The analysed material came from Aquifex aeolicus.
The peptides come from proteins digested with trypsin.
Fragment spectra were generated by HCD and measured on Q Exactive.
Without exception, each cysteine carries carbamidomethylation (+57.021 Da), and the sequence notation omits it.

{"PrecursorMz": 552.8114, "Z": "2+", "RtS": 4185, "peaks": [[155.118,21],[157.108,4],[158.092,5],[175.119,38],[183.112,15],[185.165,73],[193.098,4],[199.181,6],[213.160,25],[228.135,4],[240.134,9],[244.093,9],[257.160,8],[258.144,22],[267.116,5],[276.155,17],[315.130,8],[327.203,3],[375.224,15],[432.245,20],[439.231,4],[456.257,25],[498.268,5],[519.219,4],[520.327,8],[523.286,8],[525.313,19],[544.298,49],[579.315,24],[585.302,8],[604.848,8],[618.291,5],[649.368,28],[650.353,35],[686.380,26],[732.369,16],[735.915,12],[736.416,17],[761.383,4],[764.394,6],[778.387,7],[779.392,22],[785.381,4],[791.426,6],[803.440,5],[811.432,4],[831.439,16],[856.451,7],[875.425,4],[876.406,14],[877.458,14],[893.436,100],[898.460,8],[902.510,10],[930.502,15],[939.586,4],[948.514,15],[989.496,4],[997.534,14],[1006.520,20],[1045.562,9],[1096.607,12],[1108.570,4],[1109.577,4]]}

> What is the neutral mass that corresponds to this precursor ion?
Computed: 1103.608 Da. Method: (m/z − 1.00728) × 2.

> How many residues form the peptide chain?
Its length is 9 residues.

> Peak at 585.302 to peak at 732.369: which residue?
The spacing comes out at 147.067. That corresponds to phenylalanine (F), residue mass 147.068.

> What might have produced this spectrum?
RALDEFVVR (prob. 99%)

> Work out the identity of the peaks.
157.108: y1-H2O; 158.092: y1-NH3; 175.119: y1; 257.160: y2-NH3; 439.231: b4-NH3; 456.257: b4; 520.327: y4; 544.298: prec-NH3²⁺; 585.302: b5; 649.368: y5; 732.369: b6; 764.394: y6; 803.440: a7; 831.439: b7; 902.510: a8; 930.502: b8; 948.514: y8
Apparently also in the isolation window: VLNEAFGVEK, charge 2, m/z 553.30; its peaks: 213.160: b2; 276.155: y2; 327.203: b3; 375.224: y3; 432.245: y4; 579.315: y5; 650.353: y6; 779.392: y7; 893.436: y8; 1006.520: y9